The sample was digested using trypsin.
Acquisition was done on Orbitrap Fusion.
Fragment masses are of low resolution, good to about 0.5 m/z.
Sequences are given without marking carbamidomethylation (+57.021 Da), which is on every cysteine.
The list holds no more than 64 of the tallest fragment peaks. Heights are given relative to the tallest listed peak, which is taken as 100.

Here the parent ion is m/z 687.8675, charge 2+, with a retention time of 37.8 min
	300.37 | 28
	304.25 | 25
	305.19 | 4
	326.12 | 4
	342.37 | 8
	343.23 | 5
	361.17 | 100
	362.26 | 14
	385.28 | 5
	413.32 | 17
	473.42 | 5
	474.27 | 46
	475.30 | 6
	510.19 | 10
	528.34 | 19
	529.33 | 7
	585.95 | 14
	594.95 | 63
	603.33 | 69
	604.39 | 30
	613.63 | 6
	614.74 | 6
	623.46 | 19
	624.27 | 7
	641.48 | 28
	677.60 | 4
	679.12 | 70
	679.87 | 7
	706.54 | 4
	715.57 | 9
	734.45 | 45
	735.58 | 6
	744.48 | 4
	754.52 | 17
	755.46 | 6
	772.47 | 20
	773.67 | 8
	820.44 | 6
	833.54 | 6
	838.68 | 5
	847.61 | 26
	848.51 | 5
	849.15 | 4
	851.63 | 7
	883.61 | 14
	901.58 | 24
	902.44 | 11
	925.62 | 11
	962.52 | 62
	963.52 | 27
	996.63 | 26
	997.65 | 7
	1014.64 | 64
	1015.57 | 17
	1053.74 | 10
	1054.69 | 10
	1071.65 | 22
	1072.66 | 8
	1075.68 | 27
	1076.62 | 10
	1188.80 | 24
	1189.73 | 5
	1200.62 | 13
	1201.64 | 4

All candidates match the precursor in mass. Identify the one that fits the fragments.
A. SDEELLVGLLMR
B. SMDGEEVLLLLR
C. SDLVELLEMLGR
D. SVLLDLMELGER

Option D: SVLLDLMELGER. b and y ions matched: 1 for A, 1 for B, 1 for C and 19 for D.

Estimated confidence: high
Peak annotations: 300.37: b3 | 304.25: y2 | 361.17: y3 | 362.26: y3 13C | 385.28: a4 | 413.32: b4 | 474.27: y4 | 475.30: y4 13C | 528.34: b5 | 529.33: b5 13C | 585.95: y10-18^2+ | 594.95: y10^2+ | 603.33: y5 | 604.39: y5 13C | 623.46: b6-18 | 624.27: b6-18 13C | 641.48: b6 | 679.12: prec-18^2+ | 734.45: y6 | 735.58: y6 13C | 744.48: a7 | 754.52: b7-18 | 755.46: b7-18 13C | 772.47: b7 | 847.61: y7 | 848.51: y7 13C | 883.61: b8-18 | 901.58: b8 | 902.44: b8 13C | 962.52: y8 | 963.52: y8 13C | 996.63: b9-18 | 1014.64: b9 | 1015.57: b9 13C | 1053.74: b10-18 | 1071.65: b10 | 1072.66: b10 13C | 1075.68: y9 | 1076.62: y9 13C | 1188.80: y10 | 1189.73: y10 13C | 1200.62: b11 | 1201.64: b11 13C